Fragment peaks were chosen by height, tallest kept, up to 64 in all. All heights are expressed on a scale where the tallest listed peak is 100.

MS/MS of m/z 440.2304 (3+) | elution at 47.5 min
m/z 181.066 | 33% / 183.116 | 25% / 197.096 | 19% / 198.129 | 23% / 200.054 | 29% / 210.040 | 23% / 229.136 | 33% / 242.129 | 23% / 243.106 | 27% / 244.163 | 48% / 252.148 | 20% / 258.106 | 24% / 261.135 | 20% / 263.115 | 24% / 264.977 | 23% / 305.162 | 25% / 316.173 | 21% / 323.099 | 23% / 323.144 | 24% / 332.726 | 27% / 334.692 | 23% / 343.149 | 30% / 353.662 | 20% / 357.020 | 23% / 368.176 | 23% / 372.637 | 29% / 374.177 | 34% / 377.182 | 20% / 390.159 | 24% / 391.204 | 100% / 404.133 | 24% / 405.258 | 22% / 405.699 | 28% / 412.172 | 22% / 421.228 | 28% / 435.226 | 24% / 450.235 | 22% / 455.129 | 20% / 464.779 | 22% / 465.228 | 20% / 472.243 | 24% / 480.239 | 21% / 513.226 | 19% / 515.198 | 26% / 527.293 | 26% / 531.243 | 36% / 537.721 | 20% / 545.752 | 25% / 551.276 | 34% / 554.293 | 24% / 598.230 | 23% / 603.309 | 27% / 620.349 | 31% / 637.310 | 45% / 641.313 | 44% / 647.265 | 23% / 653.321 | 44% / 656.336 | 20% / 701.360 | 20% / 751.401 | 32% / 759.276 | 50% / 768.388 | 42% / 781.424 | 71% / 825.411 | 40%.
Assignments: y3^2 (183.116), y4 (480.239), y5 (551.276), y11^2 (603.309)
Candidate: IPHFTATADAFK [35%]

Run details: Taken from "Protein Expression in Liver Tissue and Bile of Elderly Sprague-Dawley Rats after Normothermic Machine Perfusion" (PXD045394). The sample analysed here came from Rattus norvegicus. Experimental condition: strain: Sprague-Dawley; material: liver tissue. The peptides come from proteins digested with trypsin. The peptides were measured on impact II.